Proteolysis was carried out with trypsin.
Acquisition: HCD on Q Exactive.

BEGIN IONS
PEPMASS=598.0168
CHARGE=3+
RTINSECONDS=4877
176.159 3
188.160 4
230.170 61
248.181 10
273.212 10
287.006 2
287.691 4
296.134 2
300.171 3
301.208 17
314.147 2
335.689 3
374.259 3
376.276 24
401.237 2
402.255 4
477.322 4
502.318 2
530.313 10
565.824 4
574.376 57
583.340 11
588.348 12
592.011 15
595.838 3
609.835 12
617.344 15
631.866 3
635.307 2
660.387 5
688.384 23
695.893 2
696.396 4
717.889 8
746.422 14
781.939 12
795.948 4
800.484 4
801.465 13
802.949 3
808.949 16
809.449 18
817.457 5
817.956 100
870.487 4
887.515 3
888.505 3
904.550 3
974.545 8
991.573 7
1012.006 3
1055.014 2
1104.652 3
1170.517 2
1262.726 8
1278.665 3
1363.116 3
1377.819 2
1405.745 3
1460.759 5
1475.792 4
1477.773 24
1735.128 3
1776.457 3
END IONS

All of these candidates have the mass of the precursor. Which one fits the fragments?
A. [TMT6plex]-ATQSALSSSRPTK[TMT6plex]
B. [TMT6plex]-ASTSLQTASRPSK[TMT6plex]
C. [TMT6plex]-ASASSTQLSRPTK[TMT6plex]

Candidate A: [TMT6plex]-ATQSALSSSRPTK[TMT6plex]. The matched b and y ions number 20 for A, 5 for B and 7 for C.

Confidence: high, 99%
Fragment ions:
- 230.170: tag ion
- 273.212: a1
- 287.691: y3²⁺
- 301.208: b1
- 374.259: a2
- 376.276: y1
- 402.255: b2
- 477.322: y2
- 502.318: a3
- 530.313: b3
- 574.376: y3
- 588.348: y9²⁺
- 592.011: precursor-H2O³⁺
- 609.835: b10²⁺
- 617.344: b4
- 631.866: y10²⁺
- 660.387: a5
- 688.384: b5
- 695.893: y11²⁺
- 696.396: y11²⁺ isotope
- 746.422: y12²⁺
- 800.484: y5-NH3
- 801.465: b6
- 870.487: b7-H2O
- 887.515: y6-NH3
- 888.505: b7
- 904.550: y6
- 974.545: y7-NH3
- 991.573: y7
- 1104.652: y8
- 1262.726: y10